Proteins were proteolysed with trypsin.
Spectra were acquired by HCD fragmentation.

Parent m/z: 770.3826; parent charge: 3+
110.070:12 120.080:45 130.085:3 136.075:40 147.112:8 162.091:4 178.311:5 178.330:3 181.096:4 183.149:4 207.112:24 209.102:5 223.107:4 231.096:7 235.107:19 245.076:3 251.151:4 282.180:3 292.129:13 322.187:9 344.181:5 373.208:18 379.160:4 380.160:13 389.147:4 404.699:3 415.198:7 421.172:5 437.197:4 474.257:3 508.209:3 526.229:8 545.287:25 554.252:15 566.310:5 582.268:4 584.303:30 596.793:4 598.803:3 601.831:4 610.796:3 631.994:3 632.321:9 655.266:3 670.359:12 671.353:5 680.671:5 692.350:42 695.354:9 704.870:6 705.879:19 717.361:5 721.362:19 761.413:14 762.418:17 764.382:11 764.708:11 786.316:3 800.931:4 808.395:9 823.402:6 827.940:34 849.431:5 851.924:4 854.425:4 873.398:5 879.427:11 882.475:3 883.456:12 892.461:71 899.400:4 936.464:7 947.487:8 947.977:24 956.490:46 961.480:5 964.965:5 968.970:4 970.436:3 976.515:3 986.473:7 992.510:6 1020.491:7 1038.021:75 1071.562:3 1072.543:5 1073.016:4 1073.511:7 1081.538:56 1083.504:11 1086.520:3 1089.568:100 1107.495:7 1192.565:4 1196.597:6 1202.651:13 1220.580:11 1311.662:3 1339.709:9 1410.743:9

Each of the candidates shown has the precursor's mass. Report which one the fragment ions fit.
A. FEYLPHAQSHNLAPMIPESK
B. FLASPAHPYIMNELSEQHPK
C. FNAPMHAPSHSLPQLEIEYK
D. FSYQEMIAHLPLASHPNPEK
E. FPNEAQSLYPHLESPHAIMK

Choose D, FSYQEMIAHLPLASHPNPEK.

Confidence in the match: very high
What each peak is: 147.112 -> y(1), 373.208 -> y(3), 584.303 -> y(5), 721.362 -> y(6), 808.395 -> y(7), 404.699 -> y(7)^2+, 879.427 -> y(8), 992.510 -> y(9), 1089.568 -> y(10), 545.287 -> y(10)^2+, 1202.651 -> y(11), 601.831 -> y(11)^2+, 1339.709 -> y(12), 670.359 -> y(12)^2+, 1410.743 -> y(13), 705.879 -> y(13)^2+, 762.418 -> y(14)^2+, 827.940 -> y(15)^2+, 892.461 -> y(16)^2+, 956.490 -> y(17)^2+, 1038.021 -> y(18)^2+, 692.350 -> y(18)^3+, 1081.538 -> y(19)^2+, 235.107 -> b(2), 526.229 -> b(4), 655.266 -> b(5), 786.316 -> b(6), 899.400 -> b(7), 970.436 -> b(8), 1107.495 -> b(9), 554.252 -> b(9)^2+, 1220.580 -> b(10), 610.796 -> b(10)^2+, 968.970 -> b(17)^2+, 130.085 -> y(1)-NH3, 1071.562 -> y(10)-H2O, 1072.543 -> y(10)-NH3, 883.456 -> y(16)-H2O^2+, 947.487 -> y(17)-H2O^2+, 947.977 -> y(17)-NH3^2+, 380.160 -> b(3)-H2O, 854.425 -> b(15)-H2O^2+, 1073.016 -> b(19)-H2O^2+, 1073.511 -> b(19)-NH3^2+, 207.112 -> a(2), 764.382 -> p-H2O^3+, 764.708 -> p-NH3^3+, 209.102 -> internal AH, 251.151 -> internal HL, 282.180 -> internal PLA, 292.129 -> internal YQ, 322.187 -> internal IAH, 379.160 -> internal SYQ, 389.147 -> internal QEM, 421.172 -> internal YQE, 110.070 -> imm(H), 120.080 -> imm(F), 136.075 -> imm(Y)